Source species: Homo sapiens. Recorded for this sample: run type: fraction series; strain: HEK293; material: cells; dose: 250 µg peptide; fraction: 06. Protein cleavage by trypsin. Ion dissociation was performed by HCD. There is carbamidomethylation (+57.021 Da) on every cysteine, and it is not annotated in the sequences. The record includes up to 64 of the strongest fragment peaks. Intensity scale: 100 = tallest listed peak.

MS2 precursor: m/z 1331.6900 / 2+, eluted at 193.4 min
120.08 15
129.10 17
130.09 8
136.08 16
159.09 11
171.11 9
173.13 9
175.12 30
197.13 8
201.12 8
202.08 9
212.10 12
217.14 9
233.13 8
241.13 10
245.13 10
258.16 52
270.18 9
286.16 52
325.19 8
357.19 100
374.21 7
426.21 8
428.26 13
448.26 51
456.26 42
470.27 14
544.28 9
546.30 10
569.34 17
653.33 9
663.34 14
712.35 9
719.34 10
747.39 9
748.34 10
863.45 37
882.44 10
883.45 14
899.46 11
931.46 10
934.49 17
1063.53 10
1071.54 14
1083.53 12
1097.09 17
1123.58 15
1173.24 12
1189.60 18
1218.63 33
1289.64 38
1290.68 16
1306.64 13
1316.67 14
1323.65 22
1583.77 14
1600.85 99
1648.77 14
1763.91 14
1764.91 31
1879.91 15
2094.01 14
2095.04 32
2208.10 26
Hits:
* WVAVLSQDYPTLAFHASLTNPFGK, probability 90%
Mods: none | Formula: C126H184N30O34 | Theoretical neutral mass: 2661.3591 Da | Precursor error: +2.4 ppm | Share of listed intensity explained: 60% | Observed mass: 2661.365 Da | Residues whose order the peaks leave open: W1-V2, S6-D8, P10-A13, S17-L18, T19-N20, P21-K24
Fragment ions: 120.08 is imm F | 129.10 is y1-H2O | 130.09 is y1-NH3 | 136.08 is imm Y | 159.09 is imm W | 171.11 is int(VA) | 173.13 is int(LS-CO) | 201.12 is int(LS) | 212.10 is int(NP) | 217.14 is int(PF-CO) | 245.13 is int(PF) | 258.16 is a2 | 270.18 is int(VAV) | 286.16 is b2 | 357.19 is b3 | 428.26 is a4 | 448.26 is y4 | 456.26 is b4 | 569.34 is b5 | 663.34 is y6 | 863.45 is y8 | 882.44 is b8-NH3 | 899.46 is b8 | 931.46 is y17-NH3²⁺ | 934.49 is y9 | 1071.54 is y10 | 1218.63 is y11 | 1600.85 is y15 | 1763.91 is y16 | 2094.01 is y19